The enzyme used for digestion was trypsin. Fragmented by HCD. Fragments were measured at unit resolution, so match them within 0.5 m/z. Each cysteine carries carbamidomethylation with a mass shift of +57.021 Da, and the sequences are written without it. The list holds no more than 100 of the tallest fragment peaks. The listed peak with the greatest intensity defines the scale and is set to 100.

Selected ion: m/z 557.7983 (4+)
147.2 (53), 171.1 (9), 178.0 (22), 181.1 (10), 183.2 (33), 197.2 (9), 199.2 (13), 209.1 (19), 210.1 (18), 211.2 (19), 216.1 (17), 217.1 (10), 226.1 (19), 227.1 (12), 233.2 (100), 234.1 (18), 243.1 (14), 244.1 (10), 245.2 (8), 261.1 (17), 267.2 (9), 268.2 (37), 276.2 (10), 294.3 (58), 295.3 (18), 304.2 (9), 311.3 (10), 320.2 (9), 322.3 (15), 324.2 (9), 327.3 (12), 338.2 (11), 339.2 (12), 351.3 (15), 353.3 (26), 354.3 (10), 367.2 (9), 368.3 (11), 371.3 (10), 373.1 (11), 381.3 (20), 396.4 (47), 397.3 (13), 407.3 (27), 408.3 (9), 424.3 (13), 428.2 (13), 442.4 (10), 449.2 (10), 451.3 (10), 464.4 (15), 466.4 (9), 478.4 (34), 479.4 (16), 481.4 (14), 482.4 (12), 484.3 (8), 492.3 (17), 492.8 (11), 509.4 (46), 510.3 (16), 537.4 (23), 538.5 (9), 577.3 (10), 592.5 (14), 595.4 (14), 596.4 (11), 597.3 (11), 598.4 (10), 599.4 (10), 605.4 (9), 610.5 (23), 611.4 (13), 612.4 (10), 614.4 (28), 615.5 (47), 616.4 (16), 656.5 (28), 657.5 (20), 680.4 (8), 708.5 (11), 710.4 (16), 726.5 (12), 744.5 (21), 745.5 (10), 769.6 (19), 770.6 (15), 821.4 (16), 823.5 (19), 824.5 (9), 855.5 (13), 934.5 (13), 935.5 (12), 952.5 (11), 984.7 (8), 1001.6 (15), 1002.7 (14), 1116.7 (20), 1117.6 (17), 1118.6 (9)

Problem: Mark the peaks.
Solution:
y1 +K	147.2
y2 +F	294.3
y3 +L	407.3
y4 +A	478.4
y5 +H	615.5
y6 +E	744.5
y8 +EQ	1001.6
y9 +D	1116.7
b2 +FI	261.1
b5 +KPL	599.4
b6 +G	656.5
b7 +L	769.6
y6-H2O	726.5
y7-NH3	855.5
b3-H2O	371.3
a2	233.2
b9 or y17^2+	984.7
y3 isotope	408.3
y5 isotope	616.4
y6 isotope	745.5
y9 isotope	1117.6

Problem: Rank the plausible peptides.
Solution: FIKPLGLTNQDEQEHALFK
Estimated probability: 99%

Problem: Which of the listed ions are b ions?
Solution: b2, b5, b6 and b7.

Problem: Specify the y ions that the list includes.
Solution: y1, y2, y3, y4, y5, y6, y8 and y9.

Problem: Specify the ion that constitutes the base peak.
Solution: m/z 233.2 is identified as a2, representing the first 2 residues (FI), charge 1+, minus CO.